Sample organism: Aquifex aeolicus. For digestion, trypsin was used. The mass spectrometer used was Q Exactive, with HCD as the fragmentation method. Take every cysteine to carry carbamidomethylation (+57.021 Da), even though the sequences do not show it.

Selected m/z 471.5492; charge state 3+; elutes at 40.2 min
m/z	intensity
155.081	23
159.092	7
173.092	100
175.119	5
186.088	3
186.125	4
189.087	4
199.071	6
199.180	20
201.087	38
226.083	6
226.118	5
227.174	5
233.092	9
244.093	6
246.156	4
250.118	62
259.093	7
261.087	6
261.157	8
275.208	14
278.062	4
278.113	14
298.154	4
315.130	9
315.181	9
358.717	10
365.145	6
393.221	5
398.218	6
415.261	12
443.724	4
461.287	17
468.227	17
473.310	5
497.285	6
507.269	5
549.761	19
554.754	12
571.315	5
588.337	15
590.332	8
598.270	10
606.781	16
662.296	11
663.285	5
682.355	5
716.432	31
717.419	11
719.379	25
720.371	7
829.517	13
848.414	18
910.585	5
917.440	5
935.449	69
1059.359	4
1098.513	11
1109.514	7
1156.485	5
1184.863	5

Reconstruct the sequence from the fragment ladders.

For the precursor at m/z 471.5492 in charge state 3+, the neutral mass is 1411.626 Da.

y ions, from the C-terminus, starting at water plus a proton (19.018):
y2 275.208: +256.190 = a gap consistent with K + K
y3 461.287: +186.079 = W
y4 590.332: +129.045 = E
y5 719.379: +129.047 = E
y6 848.414: +129.035 = E
y7 935.449: +87.035 = S
y8 1098.513: +163.064 = Y
From the final y ion to the full peptide (MH+): 314.12 = a mass that would fit Q + W

The b series goes from the N-terminus, and its starting value is a proton (1.007):
b2 201.087: +200.080 = a mass that would fit A + E
b3 315.130: +114.043 = N

What the steps support is (200.080 Da)NYSEEEW(256.190 Da); they leave the rest open.

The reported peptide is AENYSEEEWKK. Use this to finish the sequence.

200.080 = AE (calculated 200.080)
256.190 = KK (calculated 256.190)
The peptide's calculated mass is 1411.626 Da.

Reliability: 0.99
Fragment annotation:
| m/z | ion |
|---|---|
| 275.208 | y2 |
| 461.287 | y3 |
| 590.332 | y4 |
| 719.379 | y5 |
| 848.414 | y6 |
| 935.449 | y7 |
| 468.227 | y7^2 |
| 1098.513 | y8 |
| 549.761 | y8^2 |
| 606.781 | y9^2 |
| 201.087 | b2 |
| 315.130 | b3 |
| 917.440 | y7-18 |
| 598.270 | y9-17^2 |
| 662.296 | y10-18^2 |
| 173.092 | a2 |
| 226.083 | internal EN-18 |
| 244.093 | internal EN |
| 250.118 | internal NY-28 |
| 259.093 | internal EE |
| 278.113 | internal NY |
| 315.181 | internal WK |
| 365.145 | internal NYS |
| 159.092 | imm. W |